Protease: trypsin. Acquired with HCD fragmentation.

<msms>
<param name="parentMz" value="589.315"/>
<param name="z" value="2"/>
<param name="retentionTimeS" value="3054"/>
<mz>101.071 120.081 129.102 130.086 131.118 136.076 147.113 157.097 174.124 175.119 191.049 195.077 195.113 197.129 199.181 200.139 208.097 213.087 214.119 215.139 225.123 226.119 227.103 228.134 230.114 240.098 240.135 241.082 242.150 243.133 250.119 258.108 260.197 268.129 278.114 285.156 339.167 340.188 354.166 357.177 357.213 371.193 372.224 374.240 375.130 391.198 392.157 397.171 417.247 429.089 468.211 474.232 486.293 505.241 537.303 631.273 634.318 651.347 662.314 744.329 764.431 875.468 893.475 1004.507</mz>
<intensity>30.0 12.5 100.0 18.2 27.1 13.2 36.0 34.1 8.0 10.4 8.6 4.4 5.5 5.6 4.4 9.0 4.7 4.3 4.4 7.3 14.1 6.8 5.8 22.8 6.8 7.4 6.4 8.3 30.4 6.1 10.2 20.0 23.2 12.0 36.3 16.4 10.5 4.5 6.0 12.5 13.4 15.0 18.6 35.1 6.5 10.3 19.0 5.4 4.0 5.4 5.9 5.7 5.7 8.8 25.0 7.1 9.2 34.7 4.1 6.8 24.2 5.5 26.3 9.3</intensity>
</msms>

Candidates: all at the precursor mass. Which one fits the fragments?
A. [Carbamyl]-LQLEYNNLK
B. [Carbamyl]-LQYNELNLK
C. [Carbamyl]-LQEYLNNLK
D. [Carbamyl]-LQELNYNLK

D fits best. b and y ions with a match: 7 for A, 6 for B, 7 for C and 9 for D.

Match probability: 99%
Ions assigned: 129.102 is a1; 278.114 is internal NY; 147.113 is y1; 374.240 is y3; 651.347 is y5; 157.097 is b1; 101.071 is Imm-Q; 893.475 is y7; 537.303 is y4; 764.431 is y6; 260.197 is y2; 228.134 is internal LN; 258.108 is internal QE; 392.157 is internal NYN; 130.086 is y1-NH3; 285.156 is b2; 371.193 is internal QEL; 225.123 is internal EL-H2O; 357.213 is y3-NH3; 136.076 is Imm-Y; 357.177 is internal ELN; 268.129 is b2-NH3; 339.167 is internal ELN-H2O; 391.198 is internal LNY; 250.119 is internal NY-CO; 1004.507 is y8-NH3; 634.318 is y5-NH3; 200.139 is internal LN-CO; 505.241 is internal LNYN; 240.098 is internal QE-H2O; 215.139 is internal EL-CO; 230.114 is internal QE-CO; 243.133 is internal EL; 875.468 is y7-H2O; 397.171 is b3-NH3